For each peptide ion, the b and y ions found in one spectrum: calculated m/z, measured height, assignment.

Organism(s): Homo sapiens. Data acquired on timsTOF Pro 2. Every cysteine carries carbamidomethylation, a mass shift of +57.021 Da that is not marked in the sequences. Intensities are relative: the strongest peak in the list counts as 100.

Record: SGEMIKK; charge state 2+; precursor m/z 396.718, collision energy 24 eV
[274.103,100] b3
[275.208,88] y2
[388.292,77] y3
[405.144,45] b4
[518.228,37] b5
[519.332,91] y4
[648.375,65] y5
[705.396,74] y6

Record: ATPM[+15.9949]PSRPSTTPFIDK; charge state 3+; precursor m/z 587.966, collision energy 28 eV
[360.700,22] y6++
[375.224,19] y3
[581.317,20] y10++
[619.345,13] y5
[624.833,24] y11++
[673.359,40] y12++
[720.393,13] y6
[746.877,28] y13++
[795.403,100] y14++
[1005.525,7] y9

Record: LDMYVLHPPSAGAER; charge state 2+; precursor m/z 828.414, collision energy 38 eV
[229.118,59] b2
[523.222,16] b4
[622.291,16] b5
[687.342,29] y7
[735.375,34] b6
[784.395,100] y8
[872.433,52] b7
[921.454,28] y9
[1034.538,34] y10
[1224.608,23] b11
[1281.630,28] b12

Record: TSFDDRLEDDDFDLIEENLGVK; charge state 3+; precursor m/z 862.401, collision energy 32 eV
[303.203,31] y3
[416.287,51] y4
[482.722,58] b8++
[507.795,77] y9++
[530.330,17] y5
[565.309,44] y10++
[638.843,70] y11++
[655.263,44] b11++
[659.372,29] y6
[722.310,20] b6
[728.797,77] b12++
[786.310,59] b13++
[788.415,98] y7
[811.383,8] y14++
[842.852,65] b14++
[899.394,52] b15++
[901.499,100] y8
[963.916,60] b16++
[1014.583,42] y9
[1125.524,35] y19++
[1129.610,38] y10
[1142.000,32] b19++
[1170.511,28] b20++
[1194.491,44] b10
[1199.058,47] y20++
[1220.045,27] b21++
[1309.518,20] b11
[1571.613,24] b13

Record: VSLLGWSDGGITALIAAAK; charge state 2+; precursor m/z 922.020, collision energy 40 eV
[360.224,52] y4
[470.297,51] b5
[586.392,83] y6
[656.377,46] b6
[758.477,14] y8
[915.457,100] b9
[972.479,52] b10
[985.604,60] y11
[1100.631,51] y12
[1187.663,75] y13
[1257.647,65] b13

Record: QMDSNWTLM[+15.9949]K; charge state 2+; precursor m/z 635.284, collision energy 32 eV
[260.106,36] b2
[294.148,96] y2
[375.133,56] b3
[407.232,79] y3
[508.280,28] y4
[576.208,82] b5
[694.359,100] y5
[808.402,97] y6
[895.434,10] y7
[976.419,25] b8
[1010.461,41] y8
[1123.455,21] b9
[1141.502,12] y9

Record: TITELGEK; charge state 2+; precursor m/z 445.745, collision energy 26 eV
[215.139,3] b2
[276.155,2] y2
[316.187,5] b3
[333.177,12] y3
[446.261,11] y4
[558.313,2] b5
[575.304,8] y5
[676.351,100] y6
[744.377,4] b7
[789.435,8] y7

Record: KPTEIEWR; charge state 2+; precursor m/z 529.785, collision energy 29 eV
[226.155,39] b2
[361.198,34] y2
[490.241,97] y3
[603.325,71] y4
[698.372,40] b6
[732.367,67] y5
[833.415,100] y6
[884.451,21] b7
[930.468,78] y7

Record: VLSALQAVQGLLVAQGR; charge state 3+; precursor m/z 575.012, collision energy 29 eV
[265.656,66] y5++
[300.192,55] b3
[360.199,15] y3
[431.236,100] y4
[520.814,60] y10++
[530.305,68] y5
[612.372,37] b6
[620.362,38] y12++
[643.389,85] y6
[683.409,14] b7
[756.473,17] y7
[782.477,39] b8
[813.494,31] y8
[910.536,49] b9
[941.553,32] y9
[967.557,28] b10
[1040.621,39] y10
[1080.641,47] b11
[1111.658,19] y11
[1193.725,27] b12

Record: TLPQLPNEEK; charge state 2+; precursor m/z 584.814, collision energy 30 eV
[215.139,34] b2
[276.155,20] y2
[405.198,15] y3
[440.250,26] b4
[519.241,21] y4
[553.334,10] b5
[616.294,37] y5
[729.378,46] y6
[857.436,30] y7
[954.489,100] y8

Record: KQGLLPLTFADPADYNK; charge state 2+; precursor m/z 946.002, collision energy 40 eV
[424.219,38] y3
[540.350,100] b5
[707.336,69] y6
[750.487,73] b7
[851.535,31] b8
[893.400,65] y8
[1184.667,38] b11